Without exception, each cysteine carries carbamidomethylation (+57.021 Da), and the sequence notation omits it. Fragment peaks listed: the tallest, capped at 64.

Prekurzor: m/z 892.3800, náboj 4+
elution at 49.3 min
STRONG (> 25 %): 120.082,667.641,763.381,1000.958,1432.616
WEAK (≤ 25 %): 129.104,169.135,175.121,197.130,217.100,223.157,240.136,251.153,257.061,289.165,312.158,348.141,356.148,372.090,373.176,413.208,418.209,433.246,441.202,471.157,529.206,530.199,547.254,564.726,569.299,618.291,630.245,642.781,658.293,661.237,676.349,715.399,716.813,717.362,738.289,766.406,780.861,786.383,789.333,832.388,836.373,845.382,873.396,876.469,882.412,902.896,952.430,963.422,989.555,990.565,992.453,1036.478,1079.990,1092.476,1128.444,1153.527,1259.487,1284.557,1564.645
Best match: AEDVKPEECAMFSAPVDEKPGGEEMDVAEENR selected as M+1
Confidence: high
Modifications: only the fixed ones
Formula: C147H229N39O58S3
Bonds covered: 18 of 31
Protein: Testis-specific Y-encoded-like protein 6 (TSPYL6, Q8N831)
Protein positions: 147-178
Taxon: Homo sapiens
Precursor neutral mass: 3565.491 Da (M+1 peak)
Assigned peaks:
immonium F 120.082
int(PV-CO) 169.135
y1 175.121
int(PV) 197.130
y2 289.165
b6-NH3^2 312.158
int(PEE) 356.148
int(DEK) 373.176
y3 418.209
b8-NH3^2 441.202
y4 547.254
int(PVDEK) 569.299
y5 618.291
y18^3 667.641
y13^2 716.813
y6 717.362
y14^2 780.861
y7 832.388
y15-H2O^2 836.373
y15^2 845.382
y16^2 902.896
y17^2 952.430
y8 963.422
y18-NH3^2 992.453
y18^2 1000.958
y19^2 1036.478
y20^2 1079.990
y9 1092.476
y21^2 1153.527
y13 1432.616

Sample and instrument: The sample analysed here came from Homo sapiens. enzyme=trypsin. Fragmentation technique: HCD.